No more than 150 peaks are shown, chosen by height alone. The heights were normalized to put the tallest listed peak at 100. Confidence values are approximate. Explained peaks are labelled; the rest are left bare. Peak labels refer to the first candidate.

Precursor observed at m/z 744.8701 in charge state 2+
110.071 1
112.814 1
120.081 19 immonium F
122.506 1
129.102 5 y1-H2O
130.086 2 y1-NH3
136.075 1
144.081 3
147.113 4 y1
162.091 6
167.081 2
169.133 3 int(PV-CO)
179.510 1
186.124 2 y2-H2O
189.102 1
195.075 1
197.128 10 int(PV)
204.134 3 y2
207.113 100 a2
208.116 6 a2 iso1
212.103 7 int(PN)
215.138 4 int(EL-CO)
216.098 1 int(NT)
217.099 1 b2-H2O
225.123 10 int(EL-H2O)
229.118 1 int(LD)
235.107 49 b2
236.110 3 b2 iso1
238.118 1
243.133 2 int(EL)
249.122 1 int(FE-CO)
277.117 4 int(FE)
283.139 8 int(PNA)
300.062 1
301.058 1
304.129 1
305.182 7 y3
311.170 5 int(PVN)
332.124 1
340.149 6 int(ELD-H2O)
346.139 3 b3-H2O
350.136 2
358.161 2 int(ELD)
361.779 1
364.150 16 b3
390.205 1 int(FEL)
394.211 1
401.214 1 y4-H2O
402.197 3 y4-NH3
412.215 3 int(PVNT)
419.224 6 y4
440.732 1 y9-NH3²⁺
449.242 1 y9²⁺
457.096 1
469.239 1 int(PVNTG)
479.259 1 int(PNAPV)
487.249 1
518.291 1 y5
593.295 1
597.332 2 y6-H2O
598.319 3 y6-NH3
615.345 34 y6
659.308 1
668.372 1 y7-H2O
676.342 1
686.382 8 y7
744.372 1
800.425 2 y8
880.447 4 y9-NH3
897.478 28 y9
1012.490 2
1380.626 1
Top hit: SFELDPNAPVNTGK
Certainty: high, 99%
Next best: none found
Formula: C65H101N17O23
Error: +0.0 ppm
Share of listed intensity explained: 92%
Bonds covered: 11 of 13
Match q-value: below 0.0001
Species: Priestia megaterium
Stretches of unproven order: S1-F2, L4-D5

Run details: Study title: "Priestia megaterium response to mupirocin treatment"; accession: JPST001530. Sampled organism(s): Priestia megaterium NBRC 15308 = ATCC 14581. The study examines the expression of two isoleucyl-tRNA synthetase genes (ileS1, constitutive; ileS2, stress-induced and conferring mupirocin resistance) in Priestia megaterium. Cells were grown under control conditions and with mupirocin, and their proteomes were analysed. Sample conditions: strain: NBRC 15308 (ATCC 14581). Digestion: trypsin. Measurements were performed with Q Exactive as the instrument.